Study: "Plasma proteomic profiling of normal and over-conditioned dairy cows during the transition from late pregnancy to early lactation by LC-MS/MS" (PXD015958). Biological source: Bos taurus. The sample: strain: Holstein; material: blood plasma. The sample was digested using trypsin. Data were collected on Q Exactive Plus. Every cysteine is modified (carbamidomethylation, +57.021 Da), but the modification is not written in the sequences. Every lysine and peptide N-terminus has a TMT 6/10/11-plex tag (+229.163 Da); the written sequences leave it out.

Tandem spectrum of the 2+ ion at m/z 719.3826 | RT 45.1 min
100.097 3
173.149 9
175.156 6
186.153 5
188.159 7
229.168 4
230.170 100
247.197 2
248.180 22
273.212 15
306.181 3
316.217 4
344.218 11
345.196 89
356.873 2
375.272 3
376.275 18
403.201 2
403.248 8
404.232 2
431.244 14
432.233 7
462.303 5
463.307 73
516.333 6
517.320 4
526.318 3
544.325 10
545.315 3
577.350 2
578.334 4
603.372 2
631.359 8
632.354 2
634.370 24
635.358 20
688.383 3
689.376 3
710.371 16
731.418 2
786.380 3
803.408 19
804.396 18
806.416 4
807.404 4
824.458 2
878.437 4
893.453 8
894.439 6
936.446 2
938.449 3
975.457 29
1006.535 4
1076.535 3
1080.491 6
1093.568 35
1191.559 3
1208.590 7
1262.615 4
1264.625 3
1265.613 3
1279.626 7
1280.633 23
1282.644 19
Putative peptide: NSLSGDGN[Deamidated]SK (high) or N[Deamidated]SLSGDGNSK (very low)
These differ only in where the modification sits.
Modified residues: deamidation on N8; Precursor mass error: -0.4 ppm; Intensity explained: 47%; Cleavages seen: 8 of 9; Measured neutral mass: 1436.751 Da
Identified fragments under the best match:
cleaved tag	230.170
a1	316.217
y1	376.275
a2	403.248
b2	431.244
y2	463.307
a3	516.333
b3-H2O	526.318
b3	544.325
y3	578.334
b4	631.359
y4	635.358
b5	688.383
precursor-H2O^2+	710.371
b6-NH3	786.380
b6	803.408
y6	807.404
y7	894.439
b8	975.457
y9-H2O	1076.535